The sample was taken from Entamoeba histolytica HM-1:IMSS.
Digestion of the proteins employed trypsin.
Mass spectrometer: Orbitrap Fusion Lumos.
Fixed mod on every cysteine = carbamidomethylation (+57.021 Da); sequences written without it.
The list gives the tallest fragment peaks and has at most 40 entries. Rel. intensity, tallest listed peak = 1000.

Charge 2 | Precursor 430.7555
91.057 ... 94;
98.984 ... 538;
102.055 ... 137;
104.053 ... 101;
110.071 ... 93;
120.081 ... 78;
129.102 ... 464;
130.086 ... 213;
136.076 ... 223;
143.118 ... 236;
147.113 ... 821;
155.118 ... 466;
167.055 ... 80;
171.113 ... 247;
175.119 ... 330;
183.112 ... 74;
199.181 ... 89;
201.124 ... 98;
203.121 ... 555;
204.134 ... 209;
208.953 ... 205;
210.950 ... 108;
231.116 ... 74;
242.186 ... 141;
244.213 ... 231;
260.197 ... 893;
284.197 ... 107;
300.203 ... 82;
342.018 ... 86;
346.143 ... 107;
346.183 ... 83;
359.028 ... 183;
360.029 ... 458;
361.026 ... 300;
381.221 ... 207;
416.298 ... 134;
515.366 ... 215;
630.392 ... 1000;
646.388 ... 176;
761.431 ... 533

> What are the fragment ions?
175.12 y1 +R
416.30 y3 +LK
515.37 y4 +V
630.39 y5 +D
761.43 y6 +M
381.22 y6^2
231.12 b2 +VM
346.14 b3 +D
203.12 a2
104.05 Imm-M

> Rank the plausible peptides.
VMDVLKR, 99%

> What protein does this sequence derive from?
Aldehyde-alcohol dehydrogenase 2 (ADH2, Q24803), residues 507 to 513 (shared; other genes: 2).

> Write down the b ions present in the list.
b2 and b3.